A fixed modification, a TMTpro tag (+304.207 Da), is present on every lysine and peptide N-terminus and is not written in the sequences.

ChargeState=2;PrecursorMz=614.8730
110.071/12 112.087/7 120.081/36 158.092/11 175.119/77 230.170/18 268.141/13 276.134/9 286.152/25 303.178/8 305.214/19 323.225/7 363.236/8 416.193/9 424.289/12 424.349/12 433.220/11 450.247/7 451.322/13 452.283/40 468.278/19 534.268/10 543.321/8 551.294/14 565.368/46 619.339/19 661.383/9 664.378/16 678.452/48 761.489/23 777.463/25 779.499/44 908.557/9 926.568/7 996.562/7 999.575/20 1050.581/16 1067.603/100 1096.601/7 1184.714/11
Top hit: FLLTFQR
Certainty: low
Alternatives: FLITFQR [very low]
Mass alone cannot separate the I and L versions.
Neutral mass: 1227.731 Da
Peaks accounted for, taking the likeliest candidate:
175.12 → y_1
303.18 → y_2
450.25 → y_3
551.29 → y_4
664.38 → y_5
777.46 → y_6
452.28 → b_1
565.37 → b_2
678.45 → b_3
779.50 → b_4
926.57 → b_5
158.09 → y_1-NH3
286.15 → y_2-NH3
433.22 → y_3-NH3
534.27 → y_4-NH3
761.49 → b_4-H2O
908.56 → b_5-H2O
424.29 → a_1
276.13 → internal FQ
112.09 → imm R-NH3
120.08 → imm F
305.21 → whole tag

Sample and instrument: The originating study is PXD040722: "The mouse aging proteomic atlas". The sample was obtained from Mus musculus. Experimental condition: strain: C57BL/6J; genotype: wild type; mixed in run: ages 6, 15, 24 and 30 months. Protease: trypsin. Tandem mass spectra were obtained on Orbitrap Fusion Lumos.